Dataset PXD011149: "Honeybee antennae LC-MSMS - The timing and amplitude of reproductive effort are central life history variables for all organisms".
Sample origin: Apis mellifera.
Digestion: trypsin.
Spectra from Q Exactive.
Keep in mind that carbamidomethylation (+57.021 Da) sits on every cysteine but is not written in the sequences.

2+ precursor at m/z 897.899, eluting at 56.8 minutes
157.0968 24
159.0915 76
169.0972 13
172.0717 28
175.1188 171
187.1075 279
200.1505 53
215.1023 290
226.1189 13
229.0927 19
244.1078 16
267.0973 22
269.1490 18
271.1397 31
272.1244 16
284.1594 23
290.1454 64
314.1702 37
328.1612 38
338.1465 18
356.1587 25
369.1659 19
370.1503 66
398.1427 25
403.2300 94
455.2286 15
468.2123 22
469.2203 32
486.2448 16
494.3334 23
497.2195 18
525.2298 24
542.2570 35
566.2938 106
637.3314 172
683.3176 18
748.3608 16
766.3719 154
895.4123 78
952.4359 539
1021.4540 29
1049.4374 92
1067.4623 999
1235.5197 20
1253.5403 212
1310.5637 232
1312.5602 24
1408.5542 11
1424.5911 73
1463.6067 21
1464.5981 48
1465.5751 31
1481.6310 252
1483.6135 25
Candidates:
- DVVGNGWN[Deamidated]GEEAYLDR - 0.99
Mods: deamidation on N8 | Calculated monoisotopic mass: 1793.7857 Da | Intensity explained: 85% | Bond coverage: 13 of 15 | Protein's organism: Apis mellifera | Observed mass: 1793.783 Da | Order not shown by the fragments: D1-V2, G4-N5
Fragment matches: 157.0968 (internal-VG); 159.0915 (immonium W); 172.0717 (internal-GN); 175.1188 (y1); 187.1075 (a2); 215.1023 (b2); 229.0927 (internal-GNG); 244.1078 (internal-GW); 271.1397 (internal-VGN); 290.1454 (y2); 314.1702 (b3); 328.1612 (internal-VGNG); 403.2300 (y3); 468.2123 (b5-17); 525.2298 (b6-17); 542.2570 (b6); 566.2938 (y4); 637.3314 (y5); 748.3608 (y6-18); 766.3719 (y6); 895.4123 (y7); 952.4359 (y8); 1067.4623 (y9); 1253.5403 (y10); 1310.5637 (y11); 1463.6067 (y13-18); 1464.5981 (y13-17); 1481.6310 (y13)